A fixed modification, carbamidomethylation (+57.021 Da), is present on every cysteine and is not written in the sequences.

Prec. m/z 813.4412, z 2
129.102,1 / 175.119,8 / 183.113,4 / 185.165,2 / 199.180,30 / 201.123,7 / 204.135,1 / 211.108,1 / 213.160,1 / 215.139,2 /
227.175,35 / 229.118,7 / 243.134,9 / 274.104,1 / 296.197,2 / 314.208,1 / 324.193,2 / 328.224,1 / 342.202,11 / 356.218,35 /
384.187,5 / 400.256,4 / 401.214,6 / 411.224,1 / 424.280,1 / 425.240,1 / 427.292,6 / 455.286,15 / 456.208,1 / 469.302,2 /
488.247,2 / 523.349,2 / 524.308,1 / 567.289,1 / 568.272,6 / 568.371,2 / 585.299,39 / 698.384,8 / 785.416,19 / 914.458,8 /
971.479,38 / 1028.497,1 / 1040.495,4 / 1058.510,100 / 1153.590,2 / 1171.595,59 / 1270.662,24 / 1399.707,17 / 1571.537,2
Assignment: LLEVISGESLPSPER
How sure: near certain
Other candidates: n/a
Chemical formula: C71H120N18O25
Calculated monoisotopic mass: 1624.8672 Da
Mass error: +0.4 ppm
Matched intensity: 96%
Bond coverage: 12 of 14
Residues whose order the peaks leave open: P13-E14
Ions assigned: 175.119 [y1], 401.214 [y3], 488.247 [y4], 585.299 [y5], 698.384 [y6], 785.416 [y7], 914.458 [y8], 971.479 [y9], 1058.510 [y10], 1171.595 [y11], 1270.662 [y12], 1399.707 [y13], 227.175 [b2], 356.218 [b3], 455.286 [b4], 568.371 [b5], 384.187 [y3-NH3], 567.289 [y5-H2O], 568.272 [y5-NH3], 1040.495 [y10-H2O], 1153.590 [y11-H2O], 199.180 [a2], 328.224 [a3], 427.292 [a4], 183.113 [internal IS-H2O], 185.165 [internal VI-CO], 201.123 [internal IS], 211.108 [internal EV-H2O], 213.160 [internal VI], 215.139 [internal LE-CO], 229.118 [internal EV], 243.134 [internal LE], 274.104 [internal SGE], 324.193 [internal LEV-H2O], 342.202 [internal LEV]

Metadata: The sample analysed here came from Schistosoma mansoni. Sample conditions: material: esophageal fragment; time: adult, 45 days after mouse infection. Digestion was done with trypsin.